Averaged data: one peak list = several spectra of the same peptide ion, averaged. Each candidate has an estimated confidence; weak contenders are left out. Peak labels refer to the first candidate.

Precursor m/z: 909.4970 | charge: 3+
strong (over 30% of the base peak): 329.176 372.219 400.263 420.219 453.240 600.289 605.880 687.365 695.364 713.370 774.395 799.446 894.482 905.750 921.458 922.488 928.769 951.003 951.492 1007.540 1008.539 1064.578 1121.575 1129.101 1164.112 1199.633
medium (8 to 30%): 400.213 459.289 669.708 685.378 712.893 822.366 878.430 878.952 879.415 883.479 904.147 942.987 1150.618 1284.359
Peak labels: 400.263 = y(3) +PKR | 687.365 = y(6) +ATD | 774.395 = y(7) +S | 921.458 = y(8) +F | 1121.575 = y(10) +TV | 922.488 = y(16)^2 | 951.003 = y(17)^2 +G | 1007.540 = y(18)^2 +I | 1164.112 = y(21)^2 +AEI | 1199.633 = y(22)^2 +A | 329.176 = b(4) | 400.213 = b(5) +A | 600.289 = b(7) +AE | 713.370 = b(8) +I | 883.479 = b(10) +IG | 453.240 = b(6)-H2O | 695.364 = b(8)-H2O | 372.219 = a(5) | 685.378 = a(8) | 459.289 = internal FVLV | 951.492 = y(17)^2+i
Best hit: GTGLAAEIIGTFVLVYTVFSATDPKR (90%)
Molecular formula: C126H200N30O37 | Calculated monoisotopic mass: 2725.4691 Da | Share of listed intensity explained: 61% | Bonds covered: 11 of 25 | Residues the ladder does not order: G1-L4, A6-E7, T11-Y16, T17-V18, A21-D23, P24-R26

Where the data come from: The sample is from Zea mays. Ion dissociation was performed by CID.